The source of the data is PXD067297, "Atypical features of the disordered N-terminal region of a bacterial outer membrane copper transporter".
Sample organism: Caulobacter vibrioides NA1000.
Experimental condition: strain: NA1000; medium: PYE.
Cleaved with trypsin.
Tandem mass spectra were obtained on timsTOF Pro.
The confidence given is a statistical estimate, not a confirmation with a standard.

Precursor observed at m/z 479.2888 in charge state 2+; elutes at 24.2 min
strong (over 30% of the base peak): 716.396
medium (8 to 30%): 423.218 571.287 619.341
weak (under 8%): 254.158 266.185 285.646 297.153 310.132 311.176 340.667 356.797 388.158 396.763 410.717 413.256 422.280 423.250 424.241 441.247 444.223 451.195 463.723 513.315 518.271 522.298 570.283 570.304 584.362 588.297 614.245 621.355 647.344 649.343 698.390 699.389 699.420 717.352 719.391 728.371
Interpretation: IKPPVFEK (confidence 0.90)
Chemical formula: C47H76N10O11; Monoisotopic mass: 956.5695 Da; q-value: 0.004; Source protein: Lon protease (lon, B8GX12); Residues: 649-656; Residues the ladder does not order: I1-K2, F6-K8
Peak identities: 423.218 y(3), 441.247 PPVF internal, 522.298 y(4), 619.341 y(5), 698.390 y(6)-H2O, 716.396 y(6)